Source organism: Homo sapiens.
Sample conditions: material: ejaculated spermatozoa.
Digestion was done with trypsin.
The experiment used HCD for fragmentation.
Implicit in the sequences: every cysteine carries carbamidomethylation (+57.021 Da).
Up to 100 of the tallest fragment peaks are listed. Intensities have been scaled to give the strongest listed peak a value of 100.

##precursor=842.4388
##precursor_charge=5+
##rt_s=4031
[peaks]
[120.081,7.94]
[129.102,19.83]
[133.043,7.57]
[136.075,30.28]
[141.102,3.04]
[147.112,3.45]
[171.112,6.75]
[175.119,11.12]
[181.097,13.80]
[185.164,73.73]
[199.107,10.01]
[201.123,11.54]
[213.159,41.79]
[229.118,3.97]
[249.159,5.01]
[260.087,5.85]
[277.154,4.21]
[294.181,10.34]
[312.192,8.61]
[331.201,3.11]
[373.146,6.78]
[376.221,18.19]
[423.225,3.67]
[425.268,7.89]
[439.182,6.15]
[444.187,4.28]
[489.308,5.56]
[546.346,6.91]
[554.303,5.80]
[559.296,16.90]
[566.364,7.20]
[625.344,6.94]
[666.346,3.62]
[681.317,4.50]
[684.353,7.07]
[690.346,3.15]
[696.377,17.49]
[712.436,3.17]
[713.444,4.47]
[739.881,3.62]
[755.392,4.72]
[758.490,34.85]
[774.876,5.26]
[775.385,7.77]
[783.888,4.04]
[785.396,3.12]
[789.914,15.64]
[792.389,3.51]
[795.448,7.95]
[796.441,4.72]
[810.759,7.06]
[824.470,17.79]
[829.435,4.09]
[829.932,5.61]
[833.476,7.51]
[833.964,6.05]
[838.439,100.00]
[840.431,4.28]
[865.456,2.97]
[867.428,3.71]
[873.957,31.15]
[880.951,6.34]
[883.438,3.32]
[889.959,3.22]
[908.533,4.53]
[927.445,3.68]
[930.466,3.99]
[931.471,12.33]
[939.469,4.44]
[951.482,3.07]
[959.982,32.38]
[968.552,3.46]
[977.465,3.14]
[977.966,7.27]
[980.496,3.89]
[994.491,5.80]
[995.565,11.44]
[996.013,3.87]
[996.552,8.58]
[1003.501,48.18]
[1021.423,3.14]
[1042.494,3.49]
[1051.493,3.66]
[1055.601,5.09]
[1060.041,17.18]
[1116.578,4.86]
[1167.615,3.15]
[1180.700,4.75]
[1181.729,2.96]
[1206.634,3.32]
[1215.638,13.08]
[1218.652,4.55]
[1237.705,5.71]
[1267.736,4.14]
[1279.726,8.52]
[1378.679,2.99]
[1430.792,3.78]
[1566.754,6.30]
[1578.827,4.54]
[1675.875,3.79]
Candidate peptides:
#1 LVYLLRPPVESYCSTPTLLSGDAPPEDNKSLVAAELHR - 99%
Mods: only the fixed ones | Chemical formula: C187H299N49O59S | Calculated mass: 4207.1623 Da | Error: -1.1 ppm | Share of listed intensity explained: 75% | Cleavages seen: 25 of 37 | Organism: Homo sapiens | Measured neutral mass: 4207.158 Da | Order not shown by the fragments: L1-V2, L5-R6, P7-E10, C13-T15, P16-T17, P25-D27, N28-K29, L36-H37
Assigned peaks:
imm(C(cam)) 133.043
imm(Y) 136.075
int. VA 171.112
y1 175.119
int. TP-H2O 181.097
a2 185.164
int. TP 199.107
int. LS 201.123
b2 213.159
int. VE 229.118
int. YL-CO 249.159
int. SGD 260.087
int. YL 277.154
int. PPV 294.181
int. PTL 312.192
b3 376.221
int. PPVE 423.225
y3 425.268
int. PPED 439.182
b4 489.308
y4 554.303
y15 3+ 559.296
y5 625.344
int. PPEDNK 681.317
y6 696.377
b6 758.490
y14 2+ 789.914
y7 795.448
y23 3+ 810.759
y15-H2O 2+ 829.435
y15-NH3 2+ 829.932
y15 2+ 838.439
y16-NH3 2+ 865.456
y16 2+ 873.957
b15-H2O 2+ 880.951
b15 2+ 889.959
y8 908.533
y17 2+ 931.471
y18-NH3 2+ 951.482
y18 2+ 959.982
b17-NH3 2+ 980.496
y19-H2O 2+ 994.491
y9 995.565
y19 2+ 1003.501
y20 2+ 1060.041
y21 2+ 1116.578
b10 1180.700
y23-H2O 2+ 1206.634
y23 2+ 1215.638
y11 1237.705
b11 1267.736
b12 1430.792
y14 1578.827
y15 1675.875